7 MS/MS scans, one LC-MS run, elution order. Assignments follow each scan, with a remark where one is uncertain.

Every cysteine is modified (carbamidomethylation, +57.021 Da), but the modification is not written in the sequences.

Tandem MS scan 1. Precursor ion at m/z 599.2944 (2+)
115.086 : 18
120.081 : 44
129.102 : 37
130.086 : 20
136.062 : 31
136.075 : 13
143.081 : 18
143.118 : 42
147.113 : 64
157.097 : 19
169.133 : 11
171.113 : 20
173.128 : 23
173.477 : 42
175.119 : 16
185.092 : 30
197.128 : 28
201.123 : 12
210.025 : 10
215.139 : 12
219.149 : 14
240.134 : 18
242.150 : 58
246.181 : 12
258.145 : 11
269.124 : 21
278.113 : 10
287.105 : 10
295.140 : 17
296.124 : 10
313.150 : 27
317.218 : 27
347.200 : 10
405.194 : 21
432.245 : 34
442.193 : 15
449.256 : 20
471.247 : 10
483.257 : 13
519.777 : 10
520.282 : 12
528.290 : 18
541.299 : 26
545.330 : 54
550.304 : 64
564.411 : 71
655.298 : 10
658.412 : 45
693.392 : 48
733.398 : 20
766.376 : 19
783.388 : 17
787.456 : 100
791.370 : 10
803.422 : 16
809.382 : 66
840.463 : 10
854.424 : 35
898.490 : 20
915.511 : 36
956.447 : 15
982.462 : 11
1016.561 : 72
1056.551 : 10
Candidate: T[+79.9663]TQEILDAVK [0.85]; alternatively TT[+79.9663]QEILDAVK [0.15]
Ion assignments for the leading candidate:
115.086 : 18 <n/a>
120.081 : 44 <n/a>
129.102 : 37 <y1-H2O>
130.086 : 20 <y1-NH3>
136.062 : 31 <n/a>
136.075 : 13 <n/a>
143.081 : 18 <n/a>
143.118 : 42 <int. AV-CO>
147.113 : 64 <y1>
157.097 : 19 <n/a>
169.133 : 11 <n/a>
171.113 : 20 <int. AV>
173.128 : 23 <n/a>
173.477 : 42 <n/a>
175.119 : 16 <n/a>
185.092 : 30 <b2-H3PO4>
197.128 : 28 <n/a>
201.123 : 12 <n/a>
210.025 : 10 <n/a>
215.139 : 12 <n/a>
219.149 : 14 <n/a>
240.134 : 18 <n/a>
242.150 : 58 <n/a>
246.181 : 12 <y2>
258.145 : 11 <n/a>
269.124 : 21 <n/a>
278.113 : 10 <n/a>
287.105 : 10 <n/a>
295.140 : 17 <n/a>
296.124 : 10 <n/a>
313.150 : 27 <b3-H3PO4>
317.218 : 27 <y3>
347.200 : 10 <n/a>
405.194 : 21 <n/a>
432.245 : 34 <y4>
442.193 : 15 <b4-H3PO4>
449.256 : 20 <y8-H2O++>
471.247 : 10 <int. EILD>
483.257 : 13 <n/a>
519.777 : 10 <n/a>
520.282 : 12 <n/a>
528.290 : 18 <n/a>
541.299 : 26 <n/a>
545.330 : 54 <y5>
550.304 : 64 <precursor-H3PO4++>
564.411 : 71 <n/a>
655.298 : 10 <n/a>
658.412 : 45 <y6>
693.392 : 48 <n/a>
733.398 : 20 <n/a>
766.376 : 19 <n/a>
783.388 : 17 <b7-H3PO4>
787.456 : 100 <y7>
791.370 : 10 <n/a>
803.422 : 16 <n/a>
809.382 : 66 <n/a>
840.463 : 10 <n/a>
854.424 : 35 <b8-H3PO4>
898.490 : 20 <y8-NH3>
915.511 : 36 <y8>
956.447 : 15 <n/a>
982.462 : 11 <n/a>
1016.561 : 72 <y9>
1056.551 : 10 <n/a>

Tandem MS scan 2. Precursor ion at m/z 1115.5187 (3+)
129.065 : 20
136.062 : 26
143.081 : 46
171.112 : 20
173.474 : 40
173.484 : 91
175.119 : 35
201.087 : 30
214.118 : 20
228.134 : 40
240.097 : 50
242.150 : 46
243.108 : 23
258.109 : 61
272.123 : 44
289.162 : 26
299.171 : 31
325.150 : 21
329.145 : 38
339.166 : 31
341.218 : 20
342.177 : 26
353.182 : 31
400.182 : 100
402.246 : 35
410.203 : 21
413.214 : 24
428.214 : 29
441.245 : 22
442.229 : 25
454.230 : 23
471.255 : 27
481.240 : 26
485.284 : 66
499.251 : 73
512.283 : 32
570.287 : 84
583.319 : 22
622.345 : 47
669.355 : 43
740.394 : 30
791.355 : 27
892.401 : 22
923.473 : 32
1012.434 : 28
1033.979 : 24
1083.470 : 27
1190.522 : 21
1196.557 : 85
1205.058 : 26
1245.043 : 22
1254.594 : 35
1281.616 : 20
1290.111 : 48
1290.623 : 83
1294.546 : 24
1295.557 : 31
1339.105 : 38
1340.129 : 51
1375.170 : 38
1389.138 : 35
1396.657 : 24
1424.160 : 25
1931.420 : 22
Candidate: AAEQVAVAVQNVAAGSEQQAQSADETAHT[+79.9663]LNR [0.99]
Ion assignments:
129.065 : 20 <n/a>
136.062 : 26 <n/a>
143.081 : 46 <b2>
171.112 : 20 <n/a>
173.474 : 40 <n/a>
173.484 : 91 <n/a>
175.119 : 35 <y1>
201.087 : 30 <n/a>
214.118 : 20 <n/a>
228.134 : 40 <n/a>
240.097 : 50 <n/a>
242.150 : 46 <int. AVA>
243.108 : 23 <n/a>
258.109 : 61 <n/a>
272.123 : 44 <b3>
289.162 : 26 <y2>
299.171 : 31 <int. QVA>
325.150 : 21 <n/a>
329.145 : 38 <int. AEQ>
339.166 : 31 <n/a>
341.218 : 20 <int. VAVA>
342.177 : 26 <int. VQN>
353.182 : 31 <n/a>
400.182 : 100 <b4>
402.246 : 35 <y3>
410.203 : 21 <n/a>
413.214 : 24 <int. AVQN>
428.214 : 29 <int. AEQV>
441.245 : 22 <int. VQNV>
442.229 : 25 <n/a>
454.230 : 23 <n/a>
471.255 : 27 <a5>
481.240 : 26 <b5-H2O>
485.284 : 66 <y4-H3PO4>
499.251 : 73 <b5>
512.283 : 32 <n/a>
570.287 : 84 <b6>
583.319 : 22 <n/a>
622.345 : 47 <y5-H3PO4>
669.355 : 43 <b7>
740.394 : 30 <b8>
791.355 : 27 <y6>
892.401 : 22 <y7>
923.473 : 32 <y8-H3PO4>
1012.434 : 28 <n/a>
1033.979 : 24 <y20-H3PO4++>
1083.470 : 27 <n/a>
1190.522 : 21 <n/a>
1196.557 : 85 <y11-H3PO4>
1205.058 : 26 <n/a>
1245.043 : 22 <y23-NH3++>
1254.594 : 35 <n/a>
1281.616 : 20 <n/a>
1290.111 : 48 <n/a>
1290.623 : 83 <n/a>
1294.546 : 24 <y11>
1295.557 : 31 <y11 iso1>
1339.105 : 38 <n/a>
1340.129 : 51 <n/a>
1375.170 : 38 <n/a>
1389.138 : 35 <n/a>
1396.657 : 24 <n/a>
1424.160 : 25 <n/a>
1931.420 : 22 <n/a>

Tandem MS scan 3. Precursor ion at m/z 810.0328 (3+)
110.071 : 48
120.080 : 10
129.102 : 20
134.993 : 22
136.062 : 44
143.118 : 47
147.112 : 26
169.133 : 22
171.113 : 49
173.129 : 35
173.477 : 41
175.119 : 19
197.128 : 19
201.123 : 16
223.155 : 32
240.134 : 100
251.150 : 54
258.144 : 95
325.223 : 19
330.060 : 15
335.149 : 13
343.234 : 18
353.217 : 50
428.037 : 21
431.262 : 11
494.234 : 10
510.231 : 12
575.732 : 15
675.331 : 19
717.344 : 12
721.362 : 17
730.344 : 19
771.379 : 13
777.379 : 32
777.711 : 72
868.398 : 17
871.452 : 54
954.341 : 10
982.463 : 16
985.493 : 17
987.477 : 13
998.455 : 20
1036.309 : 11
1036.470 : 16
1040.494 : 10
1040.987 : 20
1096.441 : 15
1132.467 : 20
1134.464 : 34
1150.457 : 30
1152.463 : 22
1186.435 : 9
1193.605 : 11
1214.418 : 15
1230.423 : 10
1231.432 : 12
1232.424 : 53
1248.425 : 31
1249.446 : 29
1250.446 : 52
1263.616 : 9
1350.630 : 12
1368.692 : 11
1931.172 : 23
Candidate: HLGADAGVM[+15.9949]ISAS[+79.9663]HNPVEDNGIK [0.50]; alternatively HLGADAGVM[+15.9949]IS[+79.9663]ASHNPVEDNGIK [0.40]
Ion assignments for the leading candidate:
110.071 : 48 <H immonium>
120.080 : 10 <n/a>
129.102 : 20 <y1-H2O>
134.993 : 22 <n/a>
136.062 : 44 <n/a>
143.118 : 47 <n/a>
147.112 : 26 <y1>
169.133 : 22 <n/a>
171.113 : 49 <n/a>
173.129 : 35 <n/a>
173.477 : 41 <n/a>
175.119 : 19 <n/a>
197.128 : 19 <n/a>
201.123 : 16 <n/a>
223.155 : 32 <a2>
240.134 : 100 <n/a>
251.150 : 54 <b2>
258.144 : 95 <n/a>
325.223 : 19 <n/a>
330.060 : 15 <n/a>
335.149 : 13 <n/a>
343.234 : 18 <n/a>
353.217 : 50 <n/a>
428.037 : 21 <n/a>
431.262 : 11 <y4>
494.234 : 10 <b5>
510.231 : 12 <n/a>
575.732 : 15 <n/a>
675.331 : 19 <y6>
717.344 : 12 <n/a>
721.362 : 17 <b8>
730.344 : 19 <b15-H3PO4++>
771.379 : 13 <n/a>
777.379 : 32 <precursor-H3PO4+++>
777.711 : 72 <precursor-H3PO4+++ iso1>
868.398 : 17 <b9>
871.452 : 54 <y8>
954.341 : 10 <n/a>
982.463 : 16 <n/a>
985.493 : 17 <y9>
987.477 : 13 <n/a>
998.455 : 20 <n/a>
1036.309 : 11 <n/a>
1036.470 : 16 <n/a>
1040.494 : 10 <y21-H3PO4++>
1040.987 : 20 <y21-H3PO4++ iso1>
1096.441 : 15 <n/a>
1132.467 : 20 <n/a>
1134.464 : 34 <n/a>
1150.457 : 30 <n/a>
1152.463 : 22 <n/a>
1186.435 : 9 <n/a>
1193.605 : 11 <n/a>
1214.418 : 15 <n/a>
1230.423 : 10 <n/a>
1231.432 : 12 <n/a>
1232.424 : 53 <n/a>
1248.425 : 31 <n/a>
1249.446 : 29 <n/a>
1250.446 : 52 <n/a>
1263.616 : 9 <n/a>
1350.630 : 12 <n/a>
1368.692 : 11 <n/a>
1931.172 : 23 <n/a>

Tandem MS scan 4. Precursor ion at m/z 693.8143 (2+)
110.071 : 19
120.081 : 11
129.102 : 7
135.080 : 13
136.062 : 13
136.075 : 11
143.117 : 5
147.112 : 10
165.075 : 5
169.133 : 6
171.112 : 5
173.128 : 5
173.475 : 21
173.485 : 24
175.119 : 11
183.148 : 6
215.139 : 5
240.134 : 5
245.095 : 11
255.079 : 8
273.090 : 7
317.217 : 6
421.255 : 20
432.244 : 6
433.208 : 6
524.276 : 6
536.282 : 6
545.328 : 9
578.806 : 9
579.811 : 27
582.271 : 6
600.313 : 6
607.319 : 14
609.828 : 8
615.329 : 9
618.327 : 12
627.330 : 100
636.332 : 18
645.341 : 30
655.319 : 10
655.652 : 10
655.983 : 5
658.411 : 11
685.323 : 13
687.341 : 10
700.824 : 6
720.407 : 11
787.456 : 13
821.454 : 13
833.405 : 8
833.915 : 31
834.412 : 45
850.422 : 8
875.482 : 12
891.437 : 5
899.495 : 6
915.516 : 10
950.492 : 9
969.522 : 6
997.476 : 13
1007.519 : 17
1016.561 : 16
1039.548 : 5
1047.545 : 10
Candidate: [+42.0106]-M[+15.9949]T[+79.9663]TQEILDAVK [0.85]
Ion assignments:
110.071 : 19 <n/a>
120.081 : 11 <n/a>
129.102 : 7 <y1-H2O>
135.080 : 13 <n/a>
136.062 : 13 <n/a>
136.075 : 11 <n/a>
143.117 : 5 <n/a>
147.112 : 10 <y1>
165.075 : 5 <n/a>
169.133 : 6 <n/a>
171.112 : 5 <n/a>
173.128 : 5 <n/a>
173.475 : 21 <n/a>
173.485 : 24 <n/a>
175.119 : 11 <n/a>
183.148 : 6 <n/a>
215.139 : 5 <n/a>
240.134 : 5 <n/a>
245.095 : 11 <n/a>
255.079 : 8 <n/a>
273.090 : 7 <b2-H3PO4>
317.217 : 6 <y3>
421.255 : 20 <n/a>
432.244 : 6 <y4>
433.208 : 6 <n/a>
524.276 : 6 <n/a>
536.282 : 6 <n/a>
545.328 : 9 <y5>
578.806 : 9 <n/a>
579.811 : 27 <n/a>
582.271 : 6 <n/a>
600.313 : 6 <n/a>
607.319 : 14 <n/a>
609.828 : 8 <n/a>
615.329 : 9 <n/a>
618.327 : 12 <n/a>
627.330 : 100 <n/a>
636.332 : 18 <n/a>
645.341 : 30 <n/a>
655.319 : 10 <n/a>
655.652 : 10 <n/a>
655.983 : 5 <n/a>
658.411 : 11 <y6>
685.323 : 13 <n/a>
687.341 : 10 <n/a>
700.824 : 6 <n/a>
720.407 : 11 <n/a>
787.456 : 13 <y7>
821.454 : 13 <n/a>
833.405 : 8 <n/a>
833.915 : 31 <n/a>
834.412 : 45 <n/a>
850.422 : 8 <n/a>
875.482 : 12 <n/a>
891.437 : 5 <n/a>
899.495 : 6 <n/a>
915.516 : 10 <y8>
950.492 : 9 <n/a>
969.522 : 6 <n/a>
997.476 : 13 <n/a>
1007.519 : 17 <n/a>
1016.561 : 16 <y9>
1039.548 : 5 <n/a>
1047.545 : 10 <n/a>

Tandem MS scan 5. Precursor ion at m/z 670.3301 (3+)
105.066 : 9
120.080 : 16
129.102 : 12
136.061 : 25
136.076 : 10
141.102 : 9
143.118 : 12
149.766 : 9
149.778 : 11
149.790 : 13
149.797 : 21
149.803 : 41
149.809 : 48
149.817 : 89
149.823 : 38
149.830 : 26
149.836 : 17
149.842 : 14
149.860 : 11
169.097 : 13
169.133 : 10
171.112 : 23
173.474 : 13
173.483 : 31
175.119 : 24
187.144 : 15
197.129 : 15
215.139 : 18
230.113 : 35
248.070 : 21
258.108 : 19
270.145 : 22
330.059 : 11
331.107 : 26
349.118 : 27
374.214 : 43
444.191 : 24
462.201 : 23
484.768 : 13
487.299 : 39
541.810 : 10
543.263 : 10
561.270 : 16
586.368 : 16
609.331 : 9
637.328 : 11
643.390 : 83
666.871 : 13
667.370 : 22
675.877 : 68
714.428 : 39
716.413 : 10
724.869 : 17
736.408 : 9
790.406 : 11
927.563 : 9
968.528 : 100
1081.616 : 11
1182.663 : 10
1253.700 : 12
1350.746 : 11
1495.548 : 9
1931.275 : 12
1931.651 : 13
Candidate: SCTIVPATLGS[+79.9663]QAGVLGAAR [0.90]
Ion assignments:
105.066 : 9 <n/a>
120.080 : 16 <n/a>
129.102 : 12 <n/a>
136.061 : 25 <n/a>
136.076 : 10 <n/a>
141.102 : 9 <int. PA-CO>
143.118 : 12 <int. LG-CO>
149.766 : 9 <n/a>
149.778 : 11 <n/a>
149.790 : 13 <n/a>
149.797 : 21 <n/a>
149.803 : 41 <n/a>
149.809 : 48 <n/a>
149.817 : 89 <n/a>
149.823 : 38 <n/a>
149.830 : 26 <n/a>
149.836 : 17 <n/a>
149.842 : 14 <n/a>
149.860 : 11 <n/a>
169.097 : 13 <int. PA>
169.133 : 10 <int. VP-CO>
171.112 : 23 <int. LG>
173.474 : 13 <n/a>
173.483 : 31 <n/a>
175.119 : 24 <y1>
187.144 : 15 <int. TI-CO>
197.129 : 15 <int. VP>
215.139 : 18 <int. TI>
230.113 : 35 <n/a>
248.070 : 21 <b2>
258.108 : 19 <n/a>
270.145 : 22 <int. PAT>
330.059 : 11 <n/a>
331.107 : 26 <b3-H2O>
349.118 : 27 <b3>
374.214 : 43 <y4>
444.191 : 24 <b4-H2O>
462.201 : 23 <b4>
484.768 : 13 <y11-H3PO4++>
487.299 : 39 <y5>
541.810 : 10 <n/a>
543.263 : 10 <b5-H2O>
561.270 : 16 <b5>
586.368 : 16 <y6>
609.331 : 9 <n/a>
637.328 : 11 <n/a>
643.390 : 83 <y7>
666.871 : 13 <n/a>
667.370 : 22 <n/a>
675.877 : 68 <y15-H3PO4++>
714.428 : 39 <y8>
716.413 : 10 <n/a>
724.869 : 17 <y15++>
736.408 : 9 <n/a>
790.406 : 11 <n/a>
927.563 : 9 <n/a>
968.528 : 100 <y11-H3PO4>
1081.616 : 11 <y12-H3PO4>
1182.663 : 10 <y13-H3PO4>
1253.700 : 12 <y14-H3PO4>
1350.746 : 11 <y15-H3PO4>
1495.548 : 9 <n/a>
1931.275 : 12 <n/a>
1931.651 : 13 <n/a>

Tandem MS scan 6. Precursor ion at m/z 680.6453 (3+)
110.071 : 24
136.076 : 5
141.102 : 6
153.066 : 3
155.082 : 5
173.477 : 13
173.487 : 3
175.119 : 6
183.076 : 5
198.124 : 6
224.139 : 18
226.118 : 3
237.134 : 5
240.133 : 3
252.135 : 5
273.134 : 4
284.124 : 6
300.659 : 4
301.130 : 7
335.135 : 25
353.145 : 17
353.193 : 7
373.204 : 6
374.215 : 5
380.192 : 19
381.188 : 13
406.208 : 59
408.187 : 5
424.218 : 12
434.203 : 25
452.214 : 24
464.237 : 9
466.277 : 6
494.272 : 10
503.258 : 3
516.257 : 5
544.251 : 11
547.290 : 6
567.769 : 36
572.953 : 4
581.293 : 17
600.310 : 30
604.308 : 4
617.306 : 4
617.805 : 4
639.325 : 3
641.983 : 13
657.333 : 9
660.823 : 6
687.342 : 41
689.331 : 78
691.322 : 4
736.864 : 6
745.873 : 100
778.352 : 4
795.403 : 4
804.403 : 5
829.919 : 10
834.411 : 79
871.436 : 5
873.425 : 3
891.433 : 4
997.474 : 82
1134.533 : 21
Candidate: [-17.0265]-QATS[+79.9663]VLGSVHYFSPEQAR [0.98]
Ion assignments:
110.071 : 24 <H immonium>
136.076 : 5 <Y immonium>
141.102 : 6 <n/a>
153.066 : 3 <n/a>
155.082 : 5 <a2>
173.477 : 13 <n/a>
173.487 : 3 <n/a>
175.119 : 6 <y1>
183.076 : 5 <b2>
198.124 : 6 <n/a>
224.139 : 18 <n/a>
226.118 : 3 <n/a>
237.134 : 5 <int. VH>
240.133 : 3 <n/a>
252.135 : 5 <y4++>
273.134 : 4 <int. HY-CO>
284.124 : 6 <b3>
300.659 : 4 <y5++>
301.130 : 7 <int. HY>
335.135 : 25 <n/a>
353.145 : 17 <b4-H3PO4>
353.193 : 7 <n/a>
373.204 : 6 <n/a>
374.215 : 5 <y3>
380.192 : 19 <n/a>
381.188 : 13 <int. GSVH>
406.208 : 59 <n/a>
408.187 : 5 <n/a>
424.218 : 12 <n/a>
434.203 : 25 <n/a>
452.214 : 24 <b5-H3PO4>
464.237 : 9 <n/a>
466.277 : 6 <n/a>
494.272 : 10 <n/a>
503.258 : 3 <y4>
516.257 : 5 <n/a>
544.251 : 11 <n/a>
547.290 : 6 <n/a>
567.769 : 36 <y9++>
572.953 : 4 <n/a>
581.293 : 17 <n/a>
600.310 : 30 <y5>
604.308 : 4 <n/a>
617.306 : 4 <y10++>
617.805 : 4 <y10++ iso1>
639.325 : 3 <n/a>
641.983 : 13 <n/a>
657.333 : 9 <n/a>
660.823 : 6 <y11++>
687.342 : 41 <y6>
689.331 : 78 <y12++>
691.322 : 4 <n/a>
736.864 : 6 <y13-H2O++>
745.873 : 100 <y13++>
778.352 : 4 <n/a>
795.403 : 4 <y14++>
804.403 : 5 <n/a>
829.919 : 10 <y15-H3PO4++>
834.411 : 79 <y7>
871.436 : 5 <n/a>
873.425 : 3 <n/a>
891.433 : 4 <n/a>
997.474 : 82 <y8>
1134.533 : 21 <y9>

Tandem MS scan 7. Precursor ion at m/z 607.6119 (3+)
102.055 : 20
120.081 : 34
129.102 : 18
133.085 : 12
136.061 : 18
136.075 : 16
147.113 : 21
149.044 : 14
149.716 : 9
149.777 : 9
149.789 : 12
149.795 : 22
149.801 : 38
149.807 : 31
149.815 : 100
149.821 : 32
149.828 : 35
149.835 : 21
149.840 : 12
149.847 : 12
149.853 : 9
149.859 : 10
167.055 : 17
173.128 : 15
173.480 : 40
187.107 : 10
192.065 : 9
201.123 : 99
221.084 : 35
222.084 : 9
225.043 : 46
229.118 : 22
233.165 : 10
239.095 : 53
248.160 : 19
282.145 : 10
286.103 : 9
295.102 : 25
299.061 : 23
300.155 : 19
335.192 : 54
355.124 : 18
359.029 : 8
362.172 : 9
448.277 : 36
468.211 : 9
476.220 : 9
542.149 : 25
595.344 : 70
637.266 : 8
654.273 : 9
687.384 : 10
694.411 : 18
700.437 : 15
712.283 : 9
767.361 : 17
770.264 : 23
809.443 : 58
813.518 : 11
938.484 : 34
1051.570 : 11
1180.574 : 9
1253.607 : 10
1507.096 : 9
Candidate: DIAS[+79.9663]TSDLEDVFLSTK [0.40]; alternatively DIAST[+79.9663]SDLEDVFLSTK [0.30]; alternatively DIASTS[+79.9663]DLEDVFLSTK [0.30]
Ion assignments for the leading candidate:
102.055 : 20 <E immonium>
120.081 : 34 <F immonium>
129.102 : 18 <y1-H2O>
133.085 : 12 <n/a>
136.061 : 18 <n/a>
136.075 : 16 <n/a>
147.113 : 21 <y1>
149.044 : 14 <n/a>
149.716 : 9 <n/a>
149.777 : 9 <n/a>
149.789 : 12 <n/a>
149.795 : 22 <n/a>
149.801 : 38 <n/a>
149.807 : 31 <n/a>
149.815 : 100 <n/a>
149.821 : 32 <n/a>
149.828 : 35 <n/a>
149.835 : 21 <n/a>
149.840 : 12 <n/a>
149.847 : 12 <n/a>
149.853 : 9 <n/a>
149.859 : 10 <n/a>
167.055 : 17 <n/a>
173.128 : 15 <n/a>
173.480 : 40 <n/a>
187.107 : 10 <n/a>
192.065 : 9 <n/a>
201.123 : 99 <a2>
221.084 : 35 <n/a>
222.084 : 9 <n/a>
225.043 : 46 <n/a>
229.118 : 22 <b2>
233.165 : 10 <n/a>
239.095 : 53 <n/a>
248.160 : 19 <y2>
282.145 : 10 <b3-H2O>
286.103 : 9 <n/a>
295.102 : 25 <n/a>
299.061 : 23 <n/a>
300.155 : 19 <b3>
335.192 : 54 <y3>
355.124 : 18 <n/a>
359.029 : 8 <n/a>
362.172 : 9 <int. DVF>
448.277 : 36 <y4>
468.211 : 9 <n/a>
476.220 : 9 <n/a>
542.149 : 25 <n/a>
595.344 : 70 <y5>
637.266 : 8 <n/a>
654.273 : 9 <n/a>
687.384 : 10 <n/a>
694.411 : 18 <y6>
700.437 : 15 <n/a>
712.283 : 9 <n/a>
767.361 : 17 <n/a>
770.264 : 23 <b7>
809.443 : 58 <y7>
813.518 : 11 <n/a>
938.484 : 34 <y8>
1051.570 : 11 <y9>
1180.574 : 9 <n/a>
1253.607 : 10 <n/a>
1507.096 : 9 <n/a>

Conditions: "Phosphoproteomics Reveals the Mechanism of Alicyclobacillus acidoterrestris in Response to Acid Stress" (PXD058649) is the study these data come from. The sample was obtained from Alicyclobacillus acidoterrestris. Sample conditions: material: cells; medium: AAM medium. Digestion enzyme: trypsin. The mass spectrometer used was Q Exactive HF, with HCD as the fragmentation method.